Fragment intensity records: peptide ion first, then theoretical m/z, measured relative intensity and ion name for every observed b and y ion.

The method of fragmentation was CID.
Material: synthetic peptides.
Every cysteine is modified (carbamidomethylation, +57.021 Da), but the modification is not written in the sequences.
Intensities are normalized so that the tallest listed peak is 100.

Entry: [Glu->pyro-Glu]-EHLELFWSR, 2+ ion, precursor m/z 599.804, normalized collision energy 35
175.119 3 y1
249.098 49 b2
262.151 17 y2
362.182 34 b3
448.230 67 y3
469.232 1 b7++
491.225 100 b4
544.288 1 y8++
595.299 44 y4
604.309 18 b5
708.383 66 y5
751.377 33 b6
837.425 56 y6
937.457 10 b7
950.509 34 y7
1024.489 2 b8

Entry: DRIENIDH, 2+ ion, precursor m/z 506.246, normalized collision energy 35
156.077 28 y1
249.619 3 y4++
257.635 1 b4++
271.104 16 y2
272.135 5 b2
314.140 1 y5++
371.198 5 b6++
384.188 5 y3
385.219 7 b3
428.712 15 b7++
448.733 63 y7++
498.231 72 y4
514.262 9 b4
627.273 8 y5
628.305 13 b5
740.357 6 y6
741.389 38 b6
856.416 100 b7

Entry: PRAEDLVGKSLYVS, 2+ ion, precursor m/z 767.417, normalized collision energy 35
254.161 2 b2
368.182 2 y3
454.241 5 b4
481.266 1 y4
483.772 3 b9++
527.288 5 b10++
568.298 3 y5
569.268 31 b5
583.830 8 b11++
665.362 48 b12++
682.352 19 b6
696.393 6 y6
714.896 100 b13++
718.891 4 y13++
753.414 11 y7
781.420 66 b7
838.442 13 b8
852.483 2 y8
965.567 13 y9
966.537 38 b9
1053.569 3 b10
1080.594 2 y10
1166.653 8 b11
1280.673 2 y12
1329.716 1 b12

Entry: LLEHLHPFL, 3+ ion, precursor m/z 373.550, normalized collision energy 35
132.102 10 y1
227.175 5 b2
247.142 1 b4++
279.170 4 y2
356.218 6 b3
382.216 2 y6++
420.740 5 b7++
446.737 30 y7++
493.277 2 b4
494.274 100 b8++
503.279 60 y8++
606.361 1 b5
626.366 1 y5
743.420 2 b6

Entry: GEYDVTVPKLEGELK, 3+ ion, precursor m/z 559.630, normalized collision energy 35
187.071 5 b2
260.197 1 y2
350.135 2 b3
457.271 9 y8++
465.162 1 b4
506.806 5 y9++
606.864 4 y11++
664.377 20 y12++
665.278 3 b6
745.909 100 y13++
913.535 2 y8

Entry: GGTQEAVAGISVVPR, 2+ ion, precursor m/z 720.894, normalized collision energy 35
272.172 41 y2
371.240 48 y3
470.309 22 y4
473.199 4 b5
544.236 7 b6
557.341 100 y5
613.349 2 y12++
643.305 26 b7
663.872 1 y13++
670.425 17 y6
692.383 1 y14++
714.342 2 b8
727.446 75 y7
771.363 10 b9
798.483 76 y8
884.447 68 b10
897.552 27 y9
968.589 18 y10
971.479 18 b11
1070.548 19 b12
1097.631 8 y11
1169.616 56 b13

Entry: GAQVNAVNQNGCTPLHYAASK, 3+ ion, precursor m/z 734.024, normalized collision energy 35
257.124 7 b3
356.193 8 b4
443.743 3 y8++
470.236 4 b5
494.267 2 y9++
539.282 2 y5
541.273 9 b6
574.282 2 y10++
602.793 6 y11++
640.341 6 b7
659.814 11 y12++
676.341 5 y6
723.843 5 y13++
754.384 2 b8
780.865 47 y14++
830.399 60 y15++
831.394 3 b16++
865.918 36 y16++
882.443 2 b9
886.478 2 y8
922.939 100 y17++
972.473 69 y18++
983.963 2 b19++
987.526 2 y9
996.486 5 b10
1036.503 5 y19++

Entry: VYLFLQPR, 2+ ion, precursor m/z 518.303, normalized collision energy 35
175.119 2 y1
263.139 52 b2
272.172 35 y2
376.223 33 b3
387.237 12 y6++
400.230 33 y3
468.769 6 y7++
513.314 28 y4
523.292 4 b4
636.376 21 b5
660.383 66 y5
764.434 28 b6
773.467 100 y6
936.530 3 y7